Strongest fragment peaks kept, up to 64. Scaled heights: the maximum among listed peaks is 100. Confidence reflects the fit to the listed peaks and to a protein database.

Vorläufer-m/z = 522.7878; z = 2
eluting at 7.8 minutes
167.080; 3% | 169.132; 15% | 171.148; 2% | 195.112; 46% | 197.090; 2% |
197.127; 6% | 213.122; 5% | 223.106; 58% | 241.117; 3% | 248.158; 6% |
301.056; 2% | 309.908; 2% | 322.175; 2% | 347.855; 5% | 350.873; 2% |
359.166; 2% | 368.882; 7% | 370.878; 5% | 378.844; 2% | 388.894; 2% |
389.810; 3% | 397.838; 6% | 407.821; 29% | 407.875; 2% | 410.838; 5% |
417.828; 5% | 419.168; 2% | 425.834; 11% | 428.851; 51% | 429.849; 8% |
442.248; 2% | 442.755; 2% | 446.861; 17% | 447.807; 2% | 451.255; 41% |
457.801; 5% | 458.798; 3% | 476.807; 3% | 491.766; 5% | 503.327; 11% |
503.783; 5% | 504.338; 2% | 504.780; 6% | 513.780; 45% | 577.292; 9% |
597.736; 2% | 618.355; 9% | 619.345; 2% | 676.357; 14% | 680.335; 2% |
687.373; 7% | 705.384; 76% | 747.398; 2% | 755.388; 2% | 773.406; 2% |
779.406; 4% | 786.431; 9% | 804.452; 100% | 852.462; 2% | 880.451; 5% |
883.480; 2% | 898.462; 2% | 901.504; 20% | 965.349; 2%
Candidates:
#1 [Acetyl]-TPVSDRVTK [secure]
PTMs: acetylation on the N-terminus
Chemical formula: C44H77N13O16
Error: -0.1 ppm
Matched intensity: 59%
Bonds covered: 7 of 8
Protein's organism: Homo sapiens
Precursor neutral mass: 1043.561 Da
Assignments:
167.080; 3% [unknown] | 169.132; 15% [int. PV-CO] | 171.148; 2% [unknown] | 195.112; 46% [unknown] | 197.090; 2% [unknown] |
197.127; 6% [int. PV] | 213.122; 5% [a2] | 223.106; 58% [b2-H2O] | 241.117; 3% [b2] | 248.158; 6% [y2] |
301.056; 2% [unknown] | 309.908; 2% [unknown] | 322.175; 2% [b3-H2O] | 347.855; 5% [unknown] | 350.873; 2% [unknown] |
359.166; 2% [int. SDR] | 368.882; 7% [unknown] | 370.878; 5% [unknown] | 378.844; 2% [unknown] | 388.894; 2% [unknown] |
389.810; 3% [unknown] | 397.838; 6% [unknown] | 407.821; 29% [unknown] | 407.875; 2% [unknown] | 410.838; 5% [unknown] |
417.828; 5% [unknown] | 419.168; 2% [unknown] | 425.834; 11% [unknown] | 428.851; 51% [unknown] | 429.849; 8% [unknown] |
442.248; 2% [y8-H2O^2+] | 442.755; 2% [unknown] | 446.861; 17% [unknown] | 447.807; 2% [unknown] | 451.255; 41% [y8^2+] |
457.801; 5% [unknown] | 458.798; 3% [unknown] | 476.807; 3% [unknown] | 491.766; 5% [unknown] | 503.327; 11% [y4] |
503.783; 5% [unknown] | 504.338; 2% [unknown] | 504.780; 6% [unknown] | 513.780; 45% [parent-H2O^2+] | 577.292; 9% [unknown] |
597.736; 2% [unknown] | 618.355; 9% [y5] | 619.345; 2% [unknown] | 676.357; 14% [unknown] | 680.335; 2% [b6-H2O] |
687.373; 7% [y6-H2O] | 705.384; 76% [y6] | 747.398; 2% [unknown] | 755.388; 2% [unknown] | 773.406; 2% [unknown] |
779.406; 4% [b7-H2O] | 786.431; 9% [unknown] | 804.452; 100% [y7] | 852.462; 2% [unknown] | 880.451; 5% [b8-H2O] |
883.480; 2% [unknown] | 898.462; 2% [b8] | 901.504; 20% [y8] | 965.349; 2% [unknown]

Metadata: Material from Homo sapiens was analysed. The digestion used trypsin. The data were collected using HCD fragmentation.